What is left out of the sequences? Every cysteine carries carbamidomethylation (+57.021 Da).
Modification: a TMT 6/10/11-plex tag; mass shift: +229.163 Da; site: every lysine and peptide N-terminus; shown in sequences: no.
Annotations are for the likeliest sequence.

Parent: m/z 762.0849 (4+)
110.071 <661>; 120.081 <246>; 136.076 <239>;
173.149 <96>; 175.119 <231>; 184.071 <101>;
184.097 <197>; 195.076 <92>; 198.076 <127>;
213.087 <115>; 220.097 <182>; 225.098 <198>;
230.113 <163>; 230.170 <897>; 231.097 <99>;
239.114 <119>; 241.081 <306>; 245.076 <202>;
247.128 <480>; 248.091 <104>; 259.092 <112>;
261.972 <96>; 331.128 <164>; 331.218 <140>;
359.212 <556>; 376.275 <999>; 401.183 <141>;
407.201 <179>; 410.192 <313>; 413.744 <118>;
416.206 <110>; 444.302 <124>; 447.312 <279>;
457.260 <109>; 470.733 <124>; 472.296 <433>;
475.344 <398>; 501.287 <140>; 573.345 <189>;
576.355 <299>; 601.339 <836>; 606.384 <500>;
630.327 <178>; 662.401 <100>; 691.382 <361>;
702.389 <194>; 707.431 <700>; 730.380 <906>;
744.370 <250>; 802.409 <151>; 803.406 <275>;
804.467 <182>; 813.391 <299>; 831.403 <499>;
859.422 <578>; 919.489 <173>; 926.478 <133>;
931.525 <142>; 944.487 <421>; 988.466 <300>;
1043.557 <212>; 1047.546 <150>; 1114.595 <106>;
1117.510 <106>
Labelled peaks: 376.28 = y1, 475.34 = y2, 606.38 = y3, 707.43 = y4, 931.53 = y6, 359.21 = b1, 472.30 = b2, 601.34 = b3, 730.38 = b4, 859.42 = b5, 988.47 = b6, 1117.51 = b7, 413.74 = y5-H2O++, 457.26 = y6-H2O++, 331.22 = a1, 444.30 = a2, 573.35 = a3, 702.39 = a4, 225.10 = int. SH, 231.10 = int. EE-CO, 239.11 = int. HT, 241.08 = int. EE-H2O, 245.08 = int. DE, 259.09 = int. EE, 110.07 = immonium H, 230.17 = tag ion
Top candidate: ELEEEEENS[Phospho]DEDELDSHTMVK, probability 70%; alternatively ELEEEEENSDEDELDS[Phospho]HTMVK, probability 30%
Localization is not certain.
Protein match: Serine/threonine-protein kinase 3 (STK3, Q13188); Position in protein: 308-328; Taxon: Homo sapiens

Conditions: Sample source (organism): Homo sapiens. Sample conditions: strain: HuCCT1; material: biliary tract cancer cells; extract: whole proteome. Proteolysis: trypsin. The instrument was Q Exactive.